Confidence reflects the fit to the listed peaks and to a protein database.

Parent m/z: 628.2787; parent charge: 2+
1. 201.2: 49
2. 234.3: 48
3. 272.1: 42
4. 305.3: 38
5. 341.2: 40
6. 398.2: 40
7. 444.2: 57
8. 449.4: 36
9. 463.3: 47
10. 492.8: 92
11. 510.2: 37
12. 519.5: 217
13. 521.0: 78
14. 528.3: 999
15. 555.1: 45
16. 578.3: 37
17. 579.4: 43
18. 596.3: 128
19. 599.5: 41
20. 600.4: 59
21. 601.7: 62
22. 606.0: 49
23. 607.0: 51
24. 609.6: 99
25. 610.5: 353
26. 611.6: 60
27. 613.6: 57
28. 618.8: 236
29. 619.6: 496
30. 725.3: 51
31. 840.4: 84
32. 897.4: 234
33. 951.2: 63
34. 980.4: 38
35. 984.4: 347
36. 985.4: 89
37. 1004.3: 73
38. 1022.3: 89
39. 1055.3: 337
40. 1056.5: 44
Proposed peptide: SIASGDM(ox)DSAASK, almost certain, 99%
Modifications: oxidation on M7 | Chemical formula: C48H82N14O23S | Theoretical neutral mass: 1254.5398 Da | Mass error: +2.4 ppm | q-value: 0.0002 | Precursor neutral mass: 1254.543 Da
Fragment annotation:
1. 201.2: 49 (b2)
2. 234.3: 48 (y2)
3. 272.1: 42 (b3)
4. 305.3: 38 (y3)
5. 341.2: 40 (b4-H2O)
6. 398.2: 40 (b5-H2O)
7. 444.2: 57 (?)
8. 449.4: 36 (y9++)
9. 463.3: 47 (y5)
10. 492.8: 92 (y10++)
11. 510.2: 37 (?)
12. 519.5: 217 (y11-H2O++)
13. 521.0: 78 (?)
14. 528.3: 999 (y11++)
15. 555.1: 45 (?)
16. 578.3: 37 (y6)
17. 579.4: 43 (?)
18. 596.3: 128 (?)
19. 599.5: 41 (?)
20. 600.4: 59 (?)
21. 601.7: 62 (?)
22. 606.0: 49 (?)
23. 607.0: 51 (?)
24. 609.6: 99 (?)
25. 610.5: 353 (?)
26. 611.6: 60 (?)
27. 613.6: 57 (?)
28. 618.8: 236 (?)
29. 619.6: 496 (precursor-H2O++)
30. 725.3: 51 (y7)
31. 840.4: 84 (y8)
32. 897.4: 234 (y9)
33. 951.2: 63 (b10)
34. 980.4: 38 (?)
35. 984.4: 347 (y10)
36. 985.4: 89 (y10 M+1)
37. 1004.3: 73 (b11-H2O)
38. 1022.3: 89 (b11)
39. 1055.3: 337 (y11)
40. 1056.5: 44 (y11 M+1)

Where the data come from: Species in the dataset: Bathymodiolus thermophilus and Bathymodiolus azoricus. Sample conditions: material: gill tissue. Digestion enzyme: trypsin. Fragments were measured at unit resolution, so match them within 0.5 m/z.